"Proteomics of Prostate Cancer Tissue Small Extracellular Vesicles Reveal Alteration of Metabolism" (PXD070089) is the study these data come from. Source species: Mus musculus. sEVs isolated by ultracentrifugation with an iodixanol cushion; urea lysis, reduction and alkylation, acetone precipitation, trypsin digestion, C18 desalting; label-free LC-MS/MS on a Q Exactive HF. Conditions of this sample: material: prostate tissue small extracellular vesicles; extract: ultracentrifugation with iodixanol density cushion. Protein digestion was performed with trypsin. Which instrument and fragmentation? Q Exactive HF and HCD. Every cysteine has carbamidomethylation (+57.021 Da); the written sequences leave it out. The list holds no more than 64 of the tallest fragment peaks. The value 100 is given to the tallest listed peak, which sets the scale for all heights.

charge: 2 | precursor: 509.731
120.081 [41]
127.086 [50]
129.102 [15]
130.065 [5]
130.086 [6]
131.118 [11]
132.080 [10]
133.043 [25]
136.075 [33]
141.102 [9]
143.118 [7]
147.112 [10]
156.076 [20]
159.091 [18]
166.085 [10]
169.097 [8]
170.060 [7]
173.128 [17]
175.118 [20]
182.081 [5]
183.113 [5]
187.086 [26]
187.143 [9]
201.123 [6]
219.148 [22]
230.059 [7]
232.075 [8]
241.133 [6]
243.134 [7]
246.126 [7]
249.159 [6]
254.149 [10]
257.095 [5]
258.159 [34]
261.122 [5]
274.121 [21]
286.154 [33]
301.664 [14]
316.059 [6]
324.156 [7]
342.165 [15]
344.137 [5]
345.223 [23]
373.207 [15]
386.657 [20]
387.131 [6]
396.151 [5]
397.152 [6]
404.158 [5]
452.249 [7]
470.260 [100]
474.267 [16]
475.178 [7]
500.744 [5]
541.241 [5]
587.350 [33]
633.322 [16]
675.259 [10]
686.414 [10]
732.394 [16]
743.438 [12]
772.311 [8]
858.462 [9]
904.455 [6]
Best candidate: FVPAEMGMH
How sure: 0.75
Competing matches: something else (0.25)
Observed mass: 1017.447 Da
Assignments: 120.081 [imm F], 156.076 [y1], 219.148 [a2], 344.137 [y3], 386.657 [y7++], 475.178 [y4], 675.259 [y6], 772.311 [y7]